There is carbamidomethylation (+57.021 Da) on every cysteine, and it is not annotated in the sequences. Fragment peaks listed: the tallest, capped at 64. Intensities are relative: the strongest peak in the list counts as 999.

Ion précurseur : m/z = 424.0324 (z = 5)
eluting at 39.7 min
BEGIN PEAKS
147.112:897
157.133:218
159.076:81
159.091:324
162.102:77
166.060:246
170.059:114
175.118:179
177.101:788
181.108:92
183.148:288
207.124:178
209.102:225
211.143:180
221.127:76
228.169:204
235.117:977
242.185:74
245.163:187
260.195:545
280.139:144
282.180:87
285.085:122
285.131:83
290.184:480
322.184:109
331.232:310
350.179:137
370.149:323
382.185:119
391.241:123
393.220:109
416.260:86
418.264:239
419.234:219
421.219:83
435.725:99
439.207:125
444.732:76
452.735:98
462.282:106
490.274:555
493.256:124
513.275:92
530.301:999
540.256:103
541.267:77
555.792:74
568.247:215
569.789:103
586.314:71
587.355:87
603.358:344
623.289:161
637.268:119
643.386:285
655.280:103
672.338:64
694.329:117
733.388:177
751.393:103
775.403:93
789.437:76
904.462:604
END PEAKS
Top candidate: VKPIAHAIWDPHFGESAIK - highly likely, 90%
Formula: C100H150N26O25
Mass error: -0.4 ppm
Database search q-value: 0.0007
Protein match: Photosystem I P700 chlorophyll a apoprotein A2 (psaB, A0T0M7)
Species: Phaeodactylum tricornutum
Precursor neutral mass: 2115.126 Da
Labelled peaks:
BEGIN PEAKS
147.112:897 <y1>
157.133:218 <?>
159.076:81 <?>
159.091:324 <W immonium>
162.102:77 <?>
166.060:246 <?>
170.059:114 <?>
175.118:179 <?>
177.101:788 <?>
181.108:92 <?>
183.148:288 <?>
207.124:178 <?>
209.102:225 <?>
211.143:180 <b2-NH3>
221.127:76 <?>
228.169:204 <b2>
235.117:977 <?>
242.185:74 <y2-H2O>
245.163:187 <?>
260.195:545 <y2>
280.139:144 <int AHA>
282.180:87 <int PIA>
285.085:122 <?>
285.131:83 <?>
290.184:480 <?>
322.184:109 <int IAH>
331.232:310 <y3>
350.179:137 <?>
370.149:323 <?>
382.185:119 <int PHF>
391.241:123 <?>
393.220:109 <int IAHA>
416.260:86 <?>
418.264:239 <y4>
419.234:219 <int PIAH>
421.219:83 <?>
435.725:99 <y8-H2O²⁺>
439.207:125 <int PHFG>
444.732:76 <y8²⁺>
452.735:98 <?>
462.282:106 <?>
490.274:555 <int PIAHA>
493.256:124 <y9²⁺>
513.275:92 <?>
530.301:999 <?>
540.256:103 <?>
541.267:77 <?>
555.792:74 <?>
568.247:215 <int PHFGE>
569.789:103 <?>
586.314:71 <y6-H2O>
587.355:87 <?>
603.358:344 <int PIAHAI>
623.289:161 <?>
637.268:119 <?>
643.386:285 <?>
655.280:103 <int PHFGES>
672.338:64 <?>
694.329:117 <?>
733.388:177 <y7-H2O>
751.393:103 <y7>
775.403:93 <?>
789.437:76 <?>
904.462:604 <?>
END PEAKS

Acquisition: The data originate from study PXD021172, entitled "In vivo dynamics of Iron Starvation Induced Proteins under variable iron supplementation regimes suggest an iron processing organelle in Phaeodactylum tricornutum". The analysed material came from Phaeodactylum tricornutum. The sample: material: cells. The enzyme used for digestion was trypsin. Mass spectrometer used: Q Exactive Plus.